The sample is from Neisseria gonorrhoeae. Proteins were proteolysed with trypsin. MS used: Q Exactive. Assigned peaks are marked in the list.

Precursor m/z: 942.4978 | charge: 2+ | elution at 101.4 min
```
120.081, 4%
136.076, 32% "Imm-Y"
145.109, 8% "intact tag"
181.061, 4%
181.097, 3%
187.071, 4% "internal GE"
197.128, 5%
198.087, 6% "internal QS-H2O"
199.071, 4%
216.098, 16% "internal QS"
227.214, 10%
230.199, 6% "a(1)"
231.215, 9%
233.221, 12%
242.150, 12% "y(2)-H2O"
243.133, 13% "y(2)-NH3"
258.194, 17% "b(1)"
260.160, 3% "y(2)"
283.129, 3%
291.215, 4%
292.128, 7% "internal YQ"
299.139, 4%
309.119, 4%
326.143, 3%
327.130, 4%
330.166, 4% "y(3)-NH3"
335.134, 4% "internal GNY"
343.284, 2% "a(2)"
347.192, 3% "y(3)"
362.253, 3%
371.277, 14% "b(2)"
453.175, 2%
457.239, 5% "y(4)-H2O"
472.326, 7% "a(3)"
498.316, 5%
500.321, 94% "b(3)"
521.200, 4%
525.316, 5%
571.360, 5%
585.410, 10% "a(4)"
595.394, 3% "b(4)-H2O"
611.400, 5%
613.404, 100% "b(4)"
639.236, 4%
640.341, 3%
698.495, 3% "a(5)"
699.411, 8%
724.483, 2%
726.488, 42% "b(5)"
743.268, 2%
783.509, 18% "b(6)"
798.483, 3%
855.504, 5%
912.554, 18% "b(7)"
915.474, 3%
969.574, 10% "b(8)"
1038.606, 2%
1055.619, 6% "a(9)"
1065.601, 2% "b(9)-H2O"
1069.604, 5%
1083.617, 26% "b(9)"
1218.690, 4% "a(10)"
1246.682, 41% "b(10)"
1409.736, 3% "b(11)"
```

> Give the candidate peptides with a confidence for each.
#1 [+144.1021]-LIELIGEGNYYQSQL - almost certain, 99%
Likely co-fragmented peptide: [+144.1021]-LLAEQVGVDFFPSDTNQK[+144.1021]PVEIATAAVDYAK[+144.1021] (4+), giving 291.215: y(1) | 362.253: y(2) | 525.316: y(3) | 571.360: b(4) | 640.341: y(4) | 699.411: b(5) | 798.483: b(6) | 855.504: b(7) | 1069.604: b(9)